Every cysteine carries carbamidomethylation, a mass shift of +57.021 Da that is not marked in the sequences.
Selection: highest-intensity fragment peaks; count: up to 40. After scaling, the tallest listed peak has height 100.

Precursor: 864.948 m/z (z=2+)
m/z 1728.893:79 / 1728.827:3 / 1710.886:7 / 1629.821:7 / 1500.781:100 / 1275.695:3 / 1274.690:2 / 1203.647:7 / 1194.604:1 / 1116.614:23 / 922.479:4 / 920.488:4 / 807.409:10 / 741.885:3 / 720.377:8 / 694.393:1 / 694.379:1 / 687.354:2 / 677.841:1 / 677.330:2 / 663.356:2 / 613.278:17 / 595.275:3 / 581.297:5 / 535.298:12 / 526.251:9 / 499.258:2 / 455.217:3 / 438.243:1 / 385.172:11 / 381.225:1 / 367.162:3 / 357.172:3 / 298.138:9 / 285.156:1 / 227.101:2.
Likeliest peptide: VEPEASPVLSGGAPGPHK
Assignment confidence: confident, 99%
Share of listed intensity explained: 90%
Bond coverage: 12 of 17
Protein: cysteine synthase (CCNA_03740, A0A0H3CE62)
Precursor neutral mass: 1727.881 Da
Cleavage: one end was not made by the enzyme
Peak assignments:
y(16)+: 1500.781
precursor+: 1728.893
y(12)+: 1116.614
b(6)+: 613.278
y(5)+: 535.298
PEAS internal: 385.172
y(9)+: 807.409
PEA internal: 298.138
b(5)+: 526.251
y(8)+: 720.377
y(13)+: 1203.647
y(17)+: 1629.821
b(9)+: 922.479
y(10)+: 920.488
y(16)-H2O++: 741.885
b(4)+: 455.217
b(6)-H2O+: 595.275
y(7)+: 663.356
EP internal: 227.101
y(14)+: 1274.690
b(13)+: 1194.604
y(4)+: 438.243
y(3)+: 381.225

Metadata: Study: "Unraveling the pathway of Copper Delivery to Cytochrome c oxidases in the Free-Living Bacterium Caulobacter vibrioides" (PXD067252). The sample originates from Caulobacter vibrioides NA1000. Conditions of this sample: strain: NA1000; material: whole cells. The peptides come from proteins digested with trypsin. Measurements were performed with timsTOF Pro as the instrument.